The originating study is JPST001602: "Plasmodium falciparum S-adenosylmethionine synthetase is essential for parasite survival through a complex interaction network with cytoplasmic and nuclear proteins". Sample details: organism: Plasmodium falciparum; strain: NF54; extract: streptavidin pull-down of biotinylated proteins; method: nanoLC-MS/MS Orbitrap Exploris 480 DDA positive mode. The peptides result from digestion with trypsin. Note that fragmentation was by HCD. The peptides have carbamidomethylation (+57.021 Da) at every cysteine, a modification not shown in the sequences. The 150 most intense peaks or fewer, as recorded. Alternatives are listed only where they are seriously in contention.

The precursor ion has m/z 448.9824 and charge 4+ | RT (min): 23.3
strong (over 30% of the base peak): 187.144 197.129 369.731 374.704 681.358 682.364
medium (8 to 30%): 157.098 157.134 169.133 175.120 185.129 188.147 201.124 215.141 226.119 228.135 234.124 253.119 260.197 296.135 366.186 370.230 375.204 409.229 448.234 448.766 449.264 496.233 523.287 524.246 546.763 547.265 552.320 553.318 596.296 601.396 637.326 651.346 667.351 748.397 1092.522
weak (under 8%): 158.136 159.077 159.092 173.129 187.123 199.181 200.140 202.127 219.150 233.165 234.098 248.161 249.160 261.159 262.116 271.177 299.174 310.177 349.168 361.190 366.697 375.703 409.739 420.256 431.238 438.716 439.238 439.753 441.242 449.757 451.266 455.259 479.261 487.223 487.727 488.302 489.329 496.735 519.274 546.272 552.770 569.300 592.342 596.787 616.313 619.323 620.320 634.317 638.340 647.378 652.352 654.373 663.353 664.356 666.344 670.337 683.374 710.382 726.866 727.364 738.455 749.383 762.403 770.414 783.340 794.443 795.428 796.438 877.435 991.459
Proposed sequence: GVAINFVTNDDKEKDK
Probability correct: 0.90
Elemental formula: C77H125N21O28 | Share of listed intensity explained: 15% | Observed mass: 1791.900 Da | Residues whose order the peaks leave open: G1-V2, E13-K16
Explained peaks:
y9++ 546.763
y8++ 496.233
y9++ isotope 547.265
b3 228.135
y9 1092.522
b2 157.098
y10++ 596.296
y7 877.435
y6 762.403
y8 991.459
y8-NH3++ 487.727
y5 647.378
y8++ isotope 496.735
y12++ isotope 727.364
y14+++ 546.272
y8-H2O++ 487.223
a3 200.140
y12++ 726.866
y4 519.274
b5 455.259